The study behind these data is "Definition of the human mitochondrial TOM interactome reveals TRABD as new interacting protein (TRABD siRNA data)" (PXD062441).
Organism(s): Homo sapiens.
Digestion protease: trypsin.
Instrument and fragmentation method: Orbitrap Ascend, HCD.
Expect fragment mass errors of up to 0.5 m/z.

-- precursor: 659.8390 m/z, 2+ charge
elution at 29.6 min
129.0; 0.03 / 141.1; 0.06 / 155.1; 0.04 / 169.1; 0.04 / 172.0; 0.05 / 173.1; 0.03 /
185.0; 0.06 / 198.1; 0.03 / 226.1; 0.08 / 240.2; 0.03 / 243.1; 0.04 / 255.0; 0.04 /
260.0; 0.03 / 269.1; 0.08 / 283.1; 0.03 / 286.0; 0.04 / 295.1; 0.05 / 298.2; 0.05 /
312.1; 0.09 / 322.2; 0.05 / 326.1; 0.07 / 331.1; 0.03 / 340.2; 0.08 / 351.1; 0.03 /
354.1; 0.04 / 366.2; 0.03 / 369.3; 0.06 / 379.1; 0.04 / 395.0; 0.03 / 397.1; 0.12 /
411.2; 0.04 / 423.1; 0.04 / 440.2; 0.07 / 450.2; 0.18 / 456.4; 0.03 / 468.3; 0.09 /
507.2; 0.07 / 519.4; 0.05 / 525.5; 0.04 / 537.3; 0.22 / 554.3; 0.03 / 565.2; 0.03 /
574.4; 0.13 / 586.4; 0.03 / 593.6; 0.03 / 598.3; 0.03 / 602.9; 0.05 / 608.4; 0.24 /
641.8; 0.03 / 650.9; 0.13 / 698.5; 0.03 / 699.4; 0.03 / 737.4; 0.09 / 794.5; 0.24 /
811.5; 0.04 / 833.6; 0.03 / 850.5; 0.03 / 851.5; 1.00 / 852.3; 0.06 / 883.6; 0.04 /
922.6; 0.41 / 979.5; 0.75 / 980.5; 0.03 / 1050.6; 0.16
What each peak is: 185.0: y1; 298.2: y2; 537.3: y5; 608.4: y6; 737.4: y7; 794.5: y8; 851.5: y9; 922.6: y10; 979.5: y11; 1050.6: y12; 574.4: y13²⁺; 602.9: y14²⁺; 172.0: b3; 269.1: b4; 340.2: b5; 397.1: b6; 468.3: b7; 519.4: y5-H2O; 322.2: b5-H2O; 379.1: b6-H2O; 450.2: b7-H2O; 507.2: b8-H2O; 312.1: a5; 554.3: a9; 650.9: precursor-H2O²⁺; 852.3: y9+i; 980.5: y11+i
Proposed peptide: GGGPAGAGGEAPAALR(+10.01)
Conf.: 0.99
Other possibilities: -
Mass error: -2.3 ppm
Share of listed intensity explained: 76%
Cleavages seen: 12 of 15
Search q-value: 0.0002